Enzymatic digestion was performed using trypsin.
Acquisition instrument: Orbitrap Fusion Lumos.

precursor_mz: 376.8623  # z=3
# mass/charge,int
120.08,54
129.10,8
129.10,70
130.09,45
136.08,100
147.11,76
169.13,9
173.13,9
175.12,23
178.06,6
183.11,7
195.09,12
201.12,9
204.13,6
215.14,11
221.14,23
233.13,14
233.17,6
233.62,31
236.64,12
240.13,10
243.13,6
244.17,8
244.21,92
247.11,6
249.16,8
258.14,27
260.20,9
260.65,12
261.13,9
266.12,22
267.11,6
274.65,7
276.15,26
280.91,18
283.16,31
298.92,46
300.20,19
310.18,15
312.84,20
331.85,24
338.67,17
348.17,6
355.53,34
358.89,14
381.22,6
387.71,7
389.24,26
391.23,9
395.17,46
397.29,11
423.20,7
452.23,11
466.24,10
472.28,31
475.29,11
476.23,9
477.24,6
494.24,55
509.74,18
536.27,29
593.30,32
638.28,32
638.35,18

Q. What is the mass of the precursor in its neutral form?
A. (m/z − 1.00728) × 3 = 1127.565 Da.

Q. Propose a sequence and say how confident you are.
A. AGHEVVM[Oxidation]IEK - 0.99

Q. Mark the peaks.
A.
m/z 147.11: y1
m/z 276.15: y2
m/z 389.24: y3
m/z 536.27: y4
m/z 266.12: b3
m/z 395.17: b4
m/z 494.24: b5
m/z 593.30: b6
m/z 129.10: y1-H2O
m/z 130.09: y1-NH3
m/z 258.14: y2-H2O
m/z 472.28: y4-CH4SO
m/z 476.23: b5-H2O
m/z 466.24: a5
m/z 355.53: precursor-CH4SO^3
m/z 423.20: int(GHEV)

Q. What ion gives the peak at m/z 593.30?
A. m/z: 593.30 | Ion: b6 | Description: the first 6 residues (AGHEVV), charge 1+

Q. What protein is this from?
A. D-3-phosphoglycerate dehydrogenase, putative (EHI_060860, A0A8U0WPL1), residues 26 to 35; number of other genes with the same peptide: 1.